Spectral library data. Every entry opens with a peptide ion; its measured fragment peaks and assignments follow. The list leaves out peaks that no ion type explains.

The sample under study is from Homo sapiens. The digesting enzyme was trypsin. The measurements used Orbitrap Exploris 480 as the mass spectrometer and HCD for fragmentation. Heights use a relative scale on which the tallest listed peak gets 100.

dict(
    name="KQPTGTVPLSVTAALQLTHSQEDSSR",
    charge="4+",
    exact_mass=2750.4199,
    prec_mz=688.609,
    ms2=[(120.080,25,"b2-H2O++"),(159.076,20,"int TG"),(175.118,16,"y1+"),(183.148,44,"int PL-CO"),(201.123,16,"int TV"),(211.143,24,"int PL"),(240.132,17,"b2-NH3+"),(242.148,17,"int LQ"),(244.129,17,"int TAA"),(280.164,38,"int TVP-H2O"),(298.174,23,"int TVP"),(349.182,31,"y3+"),(405.231,17,"b8++"),(456.244,20,"int PTGTV"),(580.267,17,"y10++"),(595.311,17,"b6-H2O+"),(613.329,31,"b6+"),(635.783,29,"y11-NH3++"),(644.297,21,"y11++"),(694.383,18,"b7-H2O+"),(695.374,20,"b7-NH3+"),(700.840,39,"y12++"),(712.395,100,"b7+"),(736.356,58,"y13++"),(771.875,47,"y14++"),(808.336,45,"y7+"),(813.386,16,"y15-H2O++"),(822.399,70,"y15++"),(871.938,18,"y16++"),(915.448,47,"y17++"),(945.396,45,"y8+"),(991.551,19,"b10-H2O+"),(1020.521,17,"y19++"),(1046.444,54,"y9+"),(1159.526,35,"y10+"),(1287.587,25,"y11+")]
)
How sure: 99%

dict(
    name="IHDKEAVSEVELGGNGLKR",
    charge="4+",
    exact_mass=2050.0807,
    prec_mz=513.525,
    ms2=[(110.071,59,"Imm-H"),(175.118,80,"y1+"),(200.139,19,"y3-NH3++"),(251.149,29,"b2+"),(351.204,39,"y7++"),(407.748,28,"y8++"),(463.261,29,"y9-H2O++"),(472.268,29,"y9++"),(521.802,22,"y10++"),(629.836,21,"y12++"),(644.389,23,"y6+"),(684.378,22,"y7-NH3+"),(694.353,21,"b6+"),(701.402,100,"y7+"),(814.487,43,"y8+"),(943.526,27,"y9+")]
)
How sure: 99%